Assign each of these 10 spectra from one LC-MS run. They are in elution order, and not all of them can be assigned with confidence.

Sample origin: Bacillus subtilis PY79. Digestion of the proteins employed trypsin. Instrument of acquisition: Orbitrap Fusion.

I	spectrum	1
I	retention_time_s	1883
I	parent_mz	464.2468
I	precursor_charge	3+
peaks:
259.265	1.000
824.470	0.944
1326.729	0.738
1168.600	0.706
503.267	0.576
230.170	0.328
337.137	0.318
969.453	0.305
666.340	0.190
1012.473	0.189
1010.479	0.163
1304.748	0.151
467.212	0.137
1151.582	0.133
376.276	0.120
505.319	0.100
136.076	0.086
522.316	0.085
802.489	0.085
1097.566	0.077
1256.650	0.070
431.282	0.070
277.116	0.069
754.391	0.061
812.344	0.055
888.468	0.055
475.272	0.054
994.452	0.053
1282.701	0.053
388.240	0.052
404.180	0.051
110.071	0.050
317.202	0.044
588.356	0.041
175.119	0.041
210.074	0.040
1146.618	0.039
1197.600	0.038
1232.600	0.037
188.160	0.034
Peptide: (tmt)-SADLM(ox)TEK(tmt) with a sodium ion in place of a proton (+21.982 Da) (unlocalised) (very low)
Peak assignments: 376.28 = y1 | 888.47 = y5 | 317.20 = b1 | 388.24 = b2 | 503.27 = b3 | 824.47 = y5-CH4SO | 475.27 = a3 | 230.17 = whole tag

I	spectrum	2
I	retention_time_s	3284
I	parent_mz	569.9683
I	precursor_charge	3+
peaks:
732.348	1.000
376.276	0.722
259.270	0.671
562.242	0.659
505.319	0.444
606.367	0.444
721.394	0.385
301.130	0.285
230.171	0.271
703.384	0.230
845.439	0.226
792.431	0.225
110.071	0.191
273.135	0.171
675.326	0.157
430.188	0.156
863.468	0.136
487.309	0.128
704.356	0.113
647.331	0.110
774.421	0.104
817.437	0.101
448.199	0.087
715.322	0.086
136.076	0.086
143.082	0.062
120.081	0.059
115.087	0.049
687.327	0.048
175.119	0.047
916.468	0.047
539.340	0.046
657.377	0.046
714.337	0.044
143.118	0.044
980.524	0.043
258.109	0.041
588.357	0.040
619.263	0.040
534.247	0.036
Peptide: HYFNIGIAADTEK(tmt) (high)
Peak assignments: 376.28 = y1 | 505.32 = y2 | 606.37 = y3 | 721.39 = y4 | 792.43 = y5 | 863.47 = y6 | 301.13 = b2 | 448.20 = b3 | 562.24 = b4 | 675.33 = b5 | 732.35 = b6 | 845.44 = b7 | 916.47 = b8 | 487.31 = y2-H2O | 588.36 = y3-H2O | 703.38 = y4-H2O | 774.42 = y5-H2O | 430.19 = b3-H2O | 714.34 = b6-H2O | 715.32 = b6-NH3 | 273.14 = a2 | 534.25 = a4 | 647.33 = a5 | 704.36 = a6 | 817.44 = a7 | 115.09 = internal-AA-CO | 143.08 = internal-AA | 258.11 = internal-AAD | 110.07 = immonium H | 120.08 = immonium F | 136.08 = immonium Y | 230.17 = whole tag

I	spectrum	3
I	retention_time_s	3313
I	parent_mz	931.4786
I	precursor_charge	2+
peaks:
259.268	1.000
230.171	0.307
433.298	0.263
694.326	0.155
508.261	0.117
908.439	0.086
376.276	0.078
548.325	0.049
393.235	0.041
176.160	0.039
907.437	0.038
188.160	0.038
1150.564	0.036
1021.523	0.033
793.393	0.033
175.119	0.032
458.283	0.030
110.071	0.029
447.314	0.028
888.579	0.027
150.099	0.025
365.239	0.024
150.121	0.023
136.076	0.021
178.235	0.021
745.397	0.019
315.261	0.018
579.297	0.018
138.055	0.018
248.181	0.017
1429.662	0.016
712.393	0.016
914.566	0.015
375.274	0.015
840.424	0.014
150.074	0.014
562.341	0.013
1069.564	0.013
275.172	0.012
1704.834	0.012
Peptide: (tmt)-YDADVNLEYN(deam)GK(tmt) isolated at M+2 (fairly high)
Peak assignments: 376.28 = y1 | 433.30 = y2 | 548.33 = y3 | 840.42 = y5 | 393.24 = b1 | 508.26 = b2 | 579.30 = b3 | 694.33 = b4 | 793.39 = b5 | 907.44 = b6 | 365.24 = a1 | 136.08 = immonium Y | 230.17 = whole tag | 908.44 = b6 M+1

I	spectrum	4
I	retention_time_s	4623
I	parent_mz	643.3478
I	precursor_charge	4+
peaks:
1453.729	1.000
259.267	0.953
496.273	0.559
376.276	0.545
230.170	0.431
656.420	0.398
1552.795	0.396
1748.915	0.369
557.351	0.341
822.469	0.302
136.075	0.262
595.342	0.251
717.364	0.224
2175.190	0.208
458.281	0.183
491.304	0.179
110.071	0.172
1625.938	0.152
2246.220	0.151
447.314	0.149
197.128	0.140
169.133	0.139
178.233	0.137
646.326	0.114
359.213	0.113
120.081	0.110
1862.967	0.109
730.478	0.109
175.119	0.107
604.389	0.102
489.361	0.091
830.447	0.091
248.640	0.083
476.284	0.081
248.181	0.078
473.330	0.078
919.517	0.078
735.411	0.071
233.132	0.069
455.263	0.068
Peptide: (tmt)-EHVINPVVPEELIDEETK(tmt) plus a sodium ion in place of a proton (+21.982 Da), site not determined (fairly high)
Peak assignments: 376.28 = y1 | 735.41 = y4 | 1453.73 = y10 | 1552.80 = y11 | 1748.92 = y13 | 1862.97 = y14 | 359.21 = b1 | 496.27 = b2 | 248.64 = b2^2 | 595.34 = b3 | 822.47 = b5 | 919.52 = b6 | 169.13 = internal-PV-CO | 197.13 = internal-PV | 110.07 = immonium H | 230.17 = whole tag

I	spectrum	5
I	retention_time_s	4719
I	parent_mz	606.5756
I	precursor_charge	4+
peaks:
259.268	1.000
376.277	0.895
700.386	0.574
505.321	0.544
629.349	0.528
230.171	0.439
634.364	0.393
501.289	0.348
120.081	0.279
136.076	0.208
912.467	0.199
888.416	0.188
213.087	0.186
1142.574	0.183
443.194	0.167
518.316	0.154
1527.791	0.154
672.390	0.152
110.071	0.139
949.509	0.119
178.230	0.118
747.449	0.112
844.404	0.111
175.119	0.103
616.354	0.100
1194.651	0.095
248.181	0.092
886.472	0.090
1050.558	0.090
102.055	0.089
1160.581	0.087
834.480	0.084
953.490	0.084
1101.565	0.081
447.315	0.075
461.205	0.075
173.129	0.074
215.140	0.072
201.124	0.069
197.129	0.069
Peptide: (tmt)-VGDQAPDFTVLTN(deam)SLEEK(tmt) isolated at M+1 (fairly high)
Peak assignments: 376.28 = y1 | 505.32 = y2 | 634.36 = y3 | 747.45 = y4 | 834.48 = y5 | 949.51 = y6 | 1050.56 = y7 | 501.29 = b3 | 629.35 = b4 | 700.39 = b5 | 912.47 = b7 | 1160.58 = b9 | 616.35 = y3-H2O | 1142.57 = b9-H2O | 672.39 = a5 | 173.13 = internal-TV-CO | 197.13 = internal-LT-H2O | 201.12 = internal-TV | 213.09 = internal-PD | 215.14 = internal-LT | 461.21 = internal-PDFT | 102.06 = immonium E | 120.08 = immonium F | 230.17 = whole tag

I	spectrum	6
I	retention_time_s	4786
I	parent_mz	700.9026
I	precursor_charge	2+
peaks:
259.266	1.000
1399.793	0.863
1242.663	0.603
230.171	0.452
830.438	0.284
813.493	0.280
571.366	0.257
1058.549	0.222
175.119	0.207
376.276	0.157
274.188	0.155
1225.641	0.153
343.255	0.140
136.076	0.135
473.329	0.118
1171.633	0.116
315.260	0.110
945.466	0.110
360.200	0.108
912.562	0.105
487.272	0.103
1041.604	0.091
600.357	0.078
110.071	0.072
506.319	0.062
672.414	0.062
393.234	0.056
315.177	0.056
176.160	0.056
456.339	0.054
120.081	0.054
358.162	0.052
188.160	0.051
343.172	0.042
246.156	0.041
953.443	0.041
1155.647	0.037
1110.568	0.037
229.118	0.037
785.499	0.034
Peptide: (tmt)-LLN(deam)EIVENAR (high)
Peak assignments: 175.12 = y1 | 246.16 = y2 | 360.20 = y3 | 830.44 = y7 | 945.47 = y8 | 1058.55 = y9 | 343.26 = b1 | 456.34 = b2 | 571.37 = b3 | 813.49 = b5 | 912.56 = b6 | 1041.60 = b7 | 1155.65 = b8 | 343.17 = y3-NH3 | 315.26 = a1 | 785.50 = a5 | 358.16 = internal-LN(deam)E | 230.17 = whole tag

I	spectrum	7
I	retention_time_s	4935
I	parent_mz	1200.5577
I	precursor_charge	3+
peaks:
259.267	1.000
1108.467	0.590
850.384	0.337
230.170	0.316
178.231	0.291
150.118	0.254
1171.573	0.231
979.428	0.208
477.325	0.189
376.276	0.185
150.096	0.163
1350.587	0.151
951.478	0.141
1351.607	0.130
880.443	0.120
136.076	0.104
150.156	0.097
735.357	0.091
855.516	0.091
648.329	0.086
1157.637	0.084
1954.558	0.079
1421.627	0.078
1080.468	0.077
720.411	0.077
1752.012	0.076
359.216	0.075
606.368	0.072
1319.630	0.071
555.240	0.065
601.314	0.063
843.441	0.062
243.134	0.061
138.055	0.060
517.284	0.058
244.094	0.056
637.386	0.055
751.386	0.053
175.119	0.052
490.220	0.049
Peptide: (tmt)-EGTMSDEEIEAIGAGDQGLM(ox)FGYAC(cam)NETK(tmt) isolated at M+2 (high)
Peak assignments: 376.28 = y1 | 477.33 = y2 | 606.37 = y3 | 720.41 = y4 | 880.44 = y5 | 951.48 = y6 | 1171.57 = y8 | 359.22 = b1 | 517.28 = b3 | 648.33 = b4 | 735.36 = b5 | 850.38 = b6 | 979.43 = b7 | 1108.47 = b8 | 1350.59 = b10 | 1421.63 = b11 | 1080.47 = a8 | 243.13 = internal-EI | 244.09 = internal-DQ | 136.08 = immonium Y | 230.17 = whole tag

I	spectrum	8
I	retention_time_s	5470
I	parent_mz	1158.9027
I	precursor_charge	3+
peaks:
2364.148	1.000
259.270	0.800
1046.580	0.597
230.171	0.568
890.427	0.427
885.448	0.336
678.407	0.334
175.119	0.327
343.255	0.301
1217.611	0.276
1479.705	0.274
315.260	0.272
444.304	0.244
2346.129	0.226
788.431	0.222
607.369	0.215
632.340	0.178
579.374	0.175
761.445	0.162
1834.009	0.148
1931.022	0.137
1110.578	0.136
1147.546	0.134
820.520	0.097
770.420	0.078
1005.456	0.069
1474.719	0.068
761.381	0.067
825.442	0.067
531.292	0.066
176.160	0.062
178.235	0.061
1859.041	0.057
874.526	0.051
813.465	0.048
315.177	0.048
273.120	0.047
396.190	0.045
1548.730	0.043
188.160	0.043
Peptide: (tmt)-ITYAM(ox)IGDPSQTISRN(deam)FDVLDEETGLADR isolated at M+1 (fairly high)
Peak assignments: 175.12 = y1 | 531.29 = y5 | 632.34 = y6 | 761.38 = y7 | 890.43 = y8 | 1005.46 = y9 | 1217.61 = y11 | 1479.71 = y13 | 2364.15 = y21 | 343.26 = b1 | 444.30 = b2 | 607.37 = b3 | 678.41 = b4 | 825.44 = b5 | 1110.58 = b8 | 273.12 = y2-NH3 | 2346.13 = y21-H2O | 761.45 = b5-CH4SO | 874.53 = b6-CH4SO | 1046.58 = b8-CH4SO | 1931.02 = b16-CH4SO | 315.26 = a1 | 579.37 = a3 | 230.17 = whole tag

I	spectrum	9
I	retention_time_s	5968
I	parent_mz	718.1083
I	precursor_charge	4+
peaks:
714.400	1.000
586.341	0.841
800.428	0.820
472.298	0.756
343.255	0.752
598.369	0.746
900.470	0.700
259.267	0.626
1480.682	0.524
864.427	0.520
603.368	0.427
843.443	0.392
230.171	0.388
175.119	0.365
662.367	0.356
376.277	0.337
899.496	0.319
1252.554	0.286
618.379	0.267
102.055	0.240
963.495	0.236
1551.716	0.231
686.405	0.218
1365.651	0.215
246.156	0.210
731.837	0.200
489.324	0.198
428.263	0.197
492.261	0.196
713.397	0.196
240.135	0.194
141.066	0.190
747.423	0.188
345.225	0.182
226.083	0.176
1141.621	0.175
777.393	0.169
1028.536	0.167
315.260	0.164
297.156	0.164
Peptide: (tmt)-IENQEGVDNIDAILEVSDGLM(ox)VAR + an aluminium ion in place of three protons (+23.958 Da) (site open) (fairly high)
Peak assignments: 175.12 = y1 | 246.16 = y2 | 345.23 = y3 | 492.26 = y4 | 662.37 = y6 | 777.39 = y7 | 864.43 = y8 | 963.50 = y9 | 343.26 = b1 | 472.30 = b2 | 586.34 = b3 | 714.40 = b4 | 843.44 = b5 | 900.47 = b6 | 1252.55 = b9 | 1365.65 = b10 | 1480.68 = b11 | 1551.72 = b12 | 428.26 = y4-CH4SO | 598.37 = y6-CH4SO | 713.40 = y7-CH4SO | 899.50 = y9-CH4SO | 1028.54 = y10-CH4SO | 1141.62 = y11-CH4SO | 800.43 = y15-H2O^2 | 315.26 = a1 | 686.41 = a4 | 102.06 = immonium E | 230.17 = whole tag

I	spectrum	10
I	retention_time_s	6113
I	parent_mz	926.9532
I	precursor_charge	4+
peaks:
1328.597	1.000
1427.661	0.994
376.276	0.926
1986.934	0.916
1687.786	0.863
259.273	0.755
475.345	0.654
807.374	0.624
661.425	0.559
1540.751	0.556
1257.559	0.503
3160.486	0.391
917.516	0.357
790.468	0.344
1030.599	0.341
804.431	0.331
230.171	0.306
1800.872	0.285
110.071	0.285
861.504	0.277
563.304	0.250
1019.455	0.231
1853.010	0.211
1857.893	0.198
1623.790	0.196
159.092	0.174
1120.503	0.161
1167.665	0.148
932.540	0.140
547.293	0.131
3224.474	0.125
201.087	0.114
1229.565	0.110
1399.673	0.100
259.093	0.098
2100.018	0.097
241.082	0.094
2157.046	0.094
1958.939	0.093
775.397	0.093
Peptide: (tmt)-AFN(deam)EDPDTHAVIM(ox)IGEIGGTAEEEAAEWVK(tmt) (fairly high)
Peak assignments: 376.28 = y1 | 475.35 = y2 | 661.43 = y3 | 790.47 = y4 | 861.50 = y5 | 932.54 = y6 | 563.30 = b3 | 807.37 = b5 | 1019.46 = b7 | 1120.50 = b8 | 1257.56 = b9 | 1328.60 = b10 | 1427.66 = b11 | 1540.75 = b12 | 1687.79 = b13 | 1800.87 = b14 | 1857.89 = b15 | 1986.93 = b16 | 2100.02 = b17 | 2157.05 = b18 | 1623.79 = b13-CH4SO | 1229.57 = a9 | 1399.67 = a11 | 1958.94 = a16 | 201.09 = internal-AE | 241.08 = internal-EE-H2O | 259.09 = internal-EE | 110.07 = immonium H | 159.09 = immonium W | 230.17 = whole tag